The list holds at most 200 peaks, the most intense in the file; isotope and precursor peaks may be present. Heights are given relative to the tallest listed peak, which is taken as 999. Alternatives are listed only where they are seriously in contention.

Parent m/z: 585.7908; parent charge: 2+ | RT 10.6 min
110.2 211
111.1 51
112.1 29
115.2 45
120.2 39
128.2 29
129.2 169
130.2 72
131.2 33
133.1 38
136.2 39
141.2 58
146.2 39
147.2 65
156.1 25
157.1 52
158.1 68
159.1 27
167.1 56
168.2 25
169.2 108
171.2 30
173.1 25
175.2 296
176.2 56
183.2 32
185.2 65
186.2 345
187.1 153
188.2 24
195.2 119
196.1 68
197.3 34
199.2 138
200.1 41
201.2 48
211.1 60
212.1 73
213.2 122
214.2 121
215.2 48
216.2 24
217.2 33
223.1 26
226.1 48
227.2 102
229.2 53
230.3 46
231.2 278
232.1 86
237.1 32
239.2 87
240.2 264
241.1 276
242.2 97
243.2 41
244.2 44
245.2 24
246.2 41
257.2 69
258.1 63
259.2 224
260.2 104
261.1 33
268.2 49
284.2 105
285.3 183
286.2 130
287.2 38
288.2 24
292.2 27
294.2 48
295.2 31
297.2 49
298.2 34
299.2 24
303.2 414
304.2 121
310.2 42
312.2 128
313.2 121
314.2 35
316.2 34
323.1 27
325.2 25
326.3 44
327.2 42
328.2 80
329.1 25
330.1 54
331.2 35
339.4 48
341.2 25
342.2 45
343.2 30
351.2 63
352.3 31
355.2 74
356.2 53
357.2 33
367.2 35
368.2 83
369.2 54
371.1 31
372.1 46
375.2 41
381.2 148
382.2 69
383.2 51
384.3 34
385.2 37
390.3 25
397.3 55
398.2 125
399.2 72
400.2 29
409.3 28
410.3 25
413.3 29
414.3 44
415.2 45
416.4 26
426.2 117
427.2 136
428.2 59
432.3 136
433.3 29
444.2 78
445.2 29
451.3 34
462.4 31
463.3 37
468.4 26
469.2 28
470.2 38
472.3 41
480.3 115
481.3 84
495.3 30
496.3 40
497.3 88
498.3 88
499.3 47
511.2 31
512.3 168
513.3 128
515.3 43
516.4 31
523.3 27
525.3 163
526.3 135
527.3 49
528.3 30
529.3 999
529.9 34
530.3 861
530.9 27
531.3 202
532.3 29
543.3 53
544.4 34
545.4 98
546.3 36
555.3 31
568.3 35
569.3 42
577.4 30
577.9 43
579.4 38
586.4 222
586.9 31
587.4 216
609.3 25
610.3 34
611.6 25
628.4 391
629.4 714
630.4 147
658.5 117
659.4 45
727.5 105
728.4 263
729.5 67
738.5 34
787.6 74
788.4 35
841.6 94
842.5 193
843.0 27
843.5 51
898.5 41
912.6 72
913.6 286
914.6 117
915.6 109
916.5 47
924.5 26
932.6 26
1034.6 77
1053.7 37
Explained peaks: 529.3 y5 | 303.2 y3 | 628.4 y6 | 175.2 y1 | 231.2 a2 | 241.1 b2-H2O | 259.2 b2 | 285.3 y3-H2O | 512.3 y5-NH3 or y10-H2O++ | 525.3 b5-H2O | 427.2 b4-NH3 | 432.3 y4 | 312.2 b3-H2O | 426.2 b4-H2O | 727.5 y7 | 841.6 y8 | 444.2 b4 | 912.6 y9 | 330.1 b3 | 543.3 b5 | 246.2 y2 | 433.3 y4 iso1 | 445.2 b4 iso1
Best candidate: EEANVVPEGAR (99%)
Molecular formula: C48H79N15O19
Error: -0.5 ppm
Intensity explained: 26%
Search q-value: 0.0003
Observed mass: 1169.567 Da

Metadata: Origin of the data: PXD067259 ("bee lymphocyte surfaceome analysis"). Sample species: Apis mellifera. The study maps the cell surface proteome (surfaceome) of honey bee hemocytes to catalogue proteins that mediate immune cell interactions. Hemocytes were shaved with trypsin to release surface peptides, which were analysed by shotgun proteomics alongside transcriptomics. Sample conditions: material: hemocytes; extract: cell-surface tryptic shaving peptides. The digesting enzyme was trypsin. The measurements used Orbitrap Exploris 240 as the mass spectrometer and HCD for fragmentation. The fragment scans are low resolution (about ±0.5 m/z).